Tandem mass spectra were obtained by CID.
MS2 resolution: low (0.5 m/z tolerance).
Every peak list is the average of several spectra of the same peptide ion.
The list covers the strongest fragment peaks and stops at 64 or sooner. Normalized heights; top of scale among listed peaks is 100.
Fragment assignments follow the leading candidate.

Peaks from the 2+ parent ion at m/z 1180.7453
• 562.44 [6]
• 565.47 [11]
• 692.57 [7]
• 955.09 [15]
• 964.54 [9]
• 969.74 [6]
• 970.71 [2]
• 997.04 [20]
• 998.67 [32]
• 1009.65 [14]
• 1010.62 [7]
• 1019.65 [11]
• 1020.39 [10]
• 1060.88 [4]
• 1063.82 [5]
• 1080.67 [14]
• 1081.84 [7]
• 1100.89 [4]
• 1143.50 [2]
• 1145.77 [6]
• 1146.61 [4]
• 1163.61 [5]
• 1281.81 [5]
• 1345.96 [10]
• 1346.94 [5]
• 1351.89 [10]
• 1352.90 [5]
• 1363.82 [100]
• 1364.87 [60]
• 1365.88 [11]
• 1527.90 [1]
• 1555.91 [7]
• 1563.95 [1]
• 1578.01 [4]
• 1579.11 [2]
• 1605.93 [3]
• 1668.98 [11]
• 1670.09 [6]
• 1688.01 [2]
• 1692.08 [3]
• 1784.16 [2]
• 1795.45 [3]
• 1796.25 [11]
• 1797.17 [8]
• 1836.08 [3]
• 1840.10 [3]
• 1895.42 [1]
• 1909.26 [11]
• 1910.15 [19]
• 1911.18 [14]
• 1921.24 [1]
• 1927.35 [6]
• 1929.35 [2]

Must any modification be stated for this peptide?
Yes. The peptide carries the following: an iTRAQ 8-plex tag on the N-terminus, an iTRAQ 8-plex tag on K3 and an iTRAQ 8-plex tag on K13.

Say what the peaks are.
1363.82 y10
1364.87 y10+i
1910.15 b12
955.09 y12²⁺
1080.67 y7
1911.18 b12+i
1009.65 y6
1668.98 b10
1909.26 y12
1796.25 y11
565.47 b2
1351.89 b7
1797.17 y11+i
1081.84 y7+i
692.57 y3
1010.62 y6+i
1555.91 b9
969.74 a3
562.44 y2-NH3
1670.09 b10+i
1163.61 b5-H2O
1352.90 b7+i

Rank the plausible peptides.
[+304.2054]-FLK[+304.2054]PSVAGFLLQK[+304.2054] (confident, 99%)

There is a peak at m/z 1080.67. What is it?
m/z 1080.67, ion y7, the last 7 residues (AGFLLQK), charge 1+.

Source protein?
Phosphoglycerate kinase 1, chloroplastic (PGK1, Q9LD57), residues 241 to 253; the same sequence is also encoded elsewhere (other genes: 1).